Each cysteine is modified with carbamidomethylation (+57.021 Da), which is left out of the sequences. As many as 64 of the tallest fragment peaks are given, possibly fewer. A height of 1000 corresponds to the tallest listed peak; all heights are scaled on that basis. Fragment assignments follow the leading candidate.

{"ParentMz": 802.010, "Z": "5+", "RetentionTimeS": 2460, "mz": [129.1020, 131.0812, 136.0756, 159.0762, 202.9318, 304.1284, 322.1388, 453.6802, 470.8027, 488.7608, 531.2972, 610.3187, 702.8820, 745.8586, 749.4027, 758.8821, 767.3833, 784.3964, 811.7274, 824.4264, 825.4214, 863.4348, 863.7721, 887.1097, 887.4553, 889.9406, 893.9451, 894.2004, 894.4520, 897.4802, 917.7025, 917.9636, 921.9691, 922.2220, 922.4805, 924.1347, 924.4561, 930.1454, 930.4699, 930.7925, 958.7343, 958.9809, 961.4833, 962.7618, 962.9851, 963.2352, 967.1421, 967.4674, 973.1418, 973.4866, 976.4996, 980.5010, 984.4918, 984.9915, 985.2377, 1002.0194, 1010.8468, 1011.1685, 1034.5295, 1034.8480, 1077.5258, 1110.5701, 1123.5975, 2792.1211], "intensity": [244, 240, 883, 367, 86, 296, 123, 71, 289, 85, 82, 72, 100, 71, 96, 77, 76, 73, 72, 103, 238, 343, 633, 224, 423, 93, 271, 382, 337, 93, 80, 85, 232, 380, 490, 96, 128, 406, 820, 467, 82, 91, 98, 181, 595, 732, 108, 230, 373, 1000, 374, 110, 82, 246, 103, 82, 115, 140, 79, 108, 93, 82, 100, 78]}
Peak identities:
129.1020 → y1-H2O
131.0812 → a2
136.0756 → imm(Y)
159.0762 → b2
304.1284 → b3-H2O
322.1388 → b3
470.8027 → y9^2+
488.7608 → b9^2+
702.8820 → y12^2+
824.4264 → y14^2+
825.4214 → y21^3+
863.4348 → y22^3+
863.7721 → y22^3+ isotope
887.1097 → y23^3+
887.4553 → b8-H2O
930.1454 → y24^3+
973.1418 → y25^3+
976.4996 → b9
984.4918 → b25^3+
1002.0194 → y17^2+
1010.8468 → y26^3+
1034.5295 → y27^3+
Match: ASYLDKVQALEEANNDLENKIQDWYDKKGPAAIQK
Confidence: 0.90
Modifications: none; Monoisotopic mass: 4005.0120 Da; Explained intensity: 41%; From protein: Keratin, type I cytoskeletal 9 (KRT9, P35527); Precursor neutral mass: 4005.014 Da; Order taken from the database: A1-S2, L4-Q8, N15-E18, N19-I21, Q22-D23, W24-Y25, K27-K35

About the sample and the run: The sample derives from Homo sapiens. Sample conditions: strain: HEK293; material: cells; extract: anti-FLAG immunoprecipitate; treatment: non-targeting siRNA. Spectra were acquired by HCD fragmentation.